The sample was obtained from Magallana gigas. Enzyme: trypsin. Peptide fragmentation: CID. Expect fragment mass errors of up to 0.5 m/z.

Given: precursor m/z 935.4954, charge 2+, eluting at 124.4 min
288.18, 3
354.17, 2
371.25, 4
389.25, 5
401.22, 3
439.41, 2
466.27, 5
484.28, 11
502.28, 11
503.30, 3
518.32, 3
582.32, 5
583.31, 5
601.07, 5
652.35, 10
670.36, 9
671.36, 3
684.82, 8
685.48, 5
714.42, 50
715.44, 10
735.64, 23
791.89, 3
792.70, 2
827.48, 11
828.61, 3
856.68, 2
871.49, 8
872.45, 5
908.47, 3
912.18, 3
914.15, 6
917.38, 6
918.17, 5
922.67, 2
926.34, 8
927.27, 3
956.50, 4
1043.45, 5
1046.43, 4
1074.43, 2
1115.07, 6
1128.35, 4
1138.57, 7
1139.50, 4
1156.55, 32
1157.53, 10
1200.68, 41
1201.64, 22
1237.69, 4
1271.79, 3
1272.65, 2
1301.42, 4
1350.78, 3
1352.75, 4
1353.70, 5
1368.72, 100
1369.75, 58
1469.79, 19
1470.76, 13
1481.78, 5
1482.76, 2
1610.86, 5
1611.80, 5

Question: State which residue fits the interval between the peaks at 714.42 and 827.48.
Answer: gap=113.06; residue=leucine or isoleucine (L/I); residue mass=113.08

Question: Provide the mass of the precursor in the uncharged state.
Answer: 1868.976 Da, where the mass equals 2 times (m/z − 1.00728).

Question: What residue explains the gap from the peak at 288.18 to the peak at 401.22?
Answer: Spacing 113.04 -> leucine or isoleucine (L/I), residue mass 113.08.

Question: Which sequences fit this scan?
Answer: TGEITPAPFELPVEEKI (0.99)

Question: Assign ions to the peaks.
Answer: 288.18 b3, 371.25 y3-18, 389.25 y3, 401.22 b4, 484.28 b5-18, 502.28 b5, 503.30 b5 M+1, 518.32 y4, 582.32 b6-17, 601.07 y10^2, 652.35 b7-18, 670.36 b7, 671.36 b7 M+1, 684.82 y12^2, 714.42 y6, 715.44 y6 M+1, 735.64 y13^2, 791.89 y14^2, 827.48 y7, 828.61 y7 M+1, 856.68 y15^2, 926.34 prec-18^2, 956.50 y8, 1043.45 b10, 1138.57 b11-18, 1139.50 b11-18 M+1, 1156.55 b11, 1157.53 b11 M+1, 1200.68 y10, 1201.64 y10 M+1, 1271.79 y11, 1272.65 y11 M+1, 1350.78 y12-18, 1352.75 b13, 1368.72 y12, 1369.75 y12 M+1, 1469.79 y13, 1470.76 y13 M+1, 1481.78 b14, 1482.76 b14 M+1, 1610.86 b15, 1611.80 b15 M+1

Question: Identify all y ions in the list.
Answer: y3, y4, y6, y7, y8, y10, y11, y12, y13, y14 and y15.

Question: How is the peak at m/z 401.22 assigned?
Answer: The ion b4 gives the peak at m/z 401.22; it corresponds to the first 4 residues (TGEI), charge 1+.

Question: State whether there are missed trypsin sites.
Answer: Yes, 1; the enzyme did not cut after K16.